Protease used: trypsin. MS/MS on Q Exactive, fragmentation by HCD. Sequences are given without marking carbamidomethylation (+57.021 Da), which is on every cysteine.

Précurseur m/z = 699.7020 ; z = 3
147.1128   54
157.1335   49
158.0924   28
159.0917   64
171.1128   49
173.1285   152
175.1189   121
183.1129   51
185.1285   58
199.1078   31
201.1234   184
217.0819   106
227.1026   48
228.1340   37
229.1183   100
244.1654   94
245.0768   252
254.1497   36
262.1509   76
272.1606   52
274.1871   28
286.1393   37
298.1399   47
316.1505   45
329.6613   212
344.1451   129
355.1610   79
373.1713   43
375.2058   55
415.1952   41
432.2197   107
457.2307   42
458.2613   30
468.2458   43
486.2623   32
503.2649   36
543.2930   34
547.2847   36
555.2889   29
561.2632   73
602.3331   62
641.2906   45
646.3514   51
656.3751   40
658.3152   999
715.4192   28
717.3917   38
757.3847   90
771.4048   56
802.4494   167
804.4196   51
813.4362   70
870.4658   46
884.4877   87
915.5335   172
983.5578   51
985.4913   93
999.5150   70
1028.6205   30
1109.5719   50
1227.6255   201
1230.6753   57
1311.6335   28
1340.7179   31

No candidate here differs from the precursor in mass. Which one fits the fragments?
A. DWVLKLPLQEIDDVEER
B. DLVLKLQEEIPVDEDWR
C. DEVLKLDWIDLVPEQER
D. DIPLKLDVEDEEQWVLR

Option: C; peptide: DEVLKLDWIDLVPEQER.

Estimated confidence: 0.99
Peaks accounted for:
y1 175.12
y3 432.22
y4 561.26
y5 658.32
y5^2 329.66
y6 757.38
y7 870.47
y8 985.49
b2 245.08
b3 344.15
b4 457.23
b7 813.44
b8 999.52
b10 1227.63
b11 1340.72
y1-NH3 158.09
y3-NH3 415.20
y5-NH3 641.29
a2 217.08
a3 316.15
PE-CO internal 199.11
EV-CO internal 201.12
PE internal 227.10
EV internal 229.12
PEQ internal 355.16
KLDW internal 543.29
immonium W 159.09